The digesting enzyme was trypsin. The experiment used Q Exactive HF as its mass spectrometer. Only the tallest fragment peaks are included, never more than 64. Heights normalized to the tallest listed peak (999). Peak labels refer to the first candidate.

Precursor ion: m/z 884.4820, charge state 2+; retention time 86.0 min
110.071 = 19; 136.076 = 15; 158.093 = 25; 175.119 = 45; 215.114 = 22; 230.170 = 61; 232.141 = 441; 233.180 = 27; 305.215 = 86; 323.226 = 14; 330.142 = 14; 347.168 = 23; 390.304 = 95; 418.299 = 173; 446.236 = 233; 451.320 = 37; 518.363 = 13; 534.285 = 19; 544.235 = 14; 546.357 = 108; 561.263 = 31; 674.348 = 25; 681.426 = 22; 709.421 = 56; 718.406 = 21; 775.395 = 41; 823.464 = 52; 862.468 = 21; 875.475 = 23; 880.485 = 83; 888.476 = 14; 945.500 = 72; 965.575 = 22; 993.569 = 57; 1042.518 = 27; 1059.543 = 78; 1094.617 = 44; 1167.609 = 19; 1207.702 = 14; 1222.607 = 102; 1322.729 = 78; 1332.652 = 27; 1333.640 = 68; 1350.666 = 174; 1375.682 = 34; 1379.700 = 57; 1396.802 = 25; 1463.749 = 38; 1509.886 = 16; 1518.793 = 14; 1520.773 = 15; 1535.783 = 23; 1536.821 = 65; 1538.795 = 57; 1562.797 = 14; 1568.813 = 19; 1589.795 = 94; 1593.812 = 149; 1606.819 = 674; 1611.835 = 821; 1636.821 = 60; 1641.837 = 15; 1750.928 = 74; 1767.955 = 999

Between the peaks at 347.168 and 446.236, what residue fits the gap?
The residue mass of valine (V) is 99.068, which matches the gap of 99.068.

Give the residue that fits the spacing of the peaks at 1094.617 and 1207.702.
The observed gap, 113.085, agrees with the residue mass of leucine or isoleucine (L/I), 113.084.

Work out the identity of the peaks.
y1 +R at 175.119 | y2 +G at 232.141 | y3 +D at 347.168 | y4 +V at 446.236 | y5 +D at 561.263 | y6 +L at 674.348 | y7 +T at 775.395 | y8 +L at 888.476 | y9 +G at 945.500 | y10 +N at 1059.543 | y11 +Y at 1222.607 | y12 +Q at 1350.666 | b1 +[+304.2071]-I at 418.299 | b2 +Q at 546.357 | b3 +Y at 709.421 | b4 +N at 823.464 | b5 +G at 880.485 | b6 +L at 993.569 | b7 +T at 1094.617 | b8 +L at 1207.702 | b9 +D at 1322.729 | b11 +VD at 1536.821 | y1-NH3 at 158.093 | y2-NH3 at 215.114 | y3-NH3 at 330.142 | y5-NH3 at 544.235 | y10-NH3 at 1042.518 | y12-H2O at 1332.652 | y12-NH3 at 1333.640 | b5-H2O at 862.468 | a1 at 390.304 | a2 at 518.363 | a3 at 681.426 | a6 at 965.575 | parent-H2O^2 at 875.475 | parent at 1767.955 | imm. Y at 136.076 | tag ion at 305.215

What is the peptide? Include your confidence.
[+304.2071]-IQYNGLTLDVDGR (99%)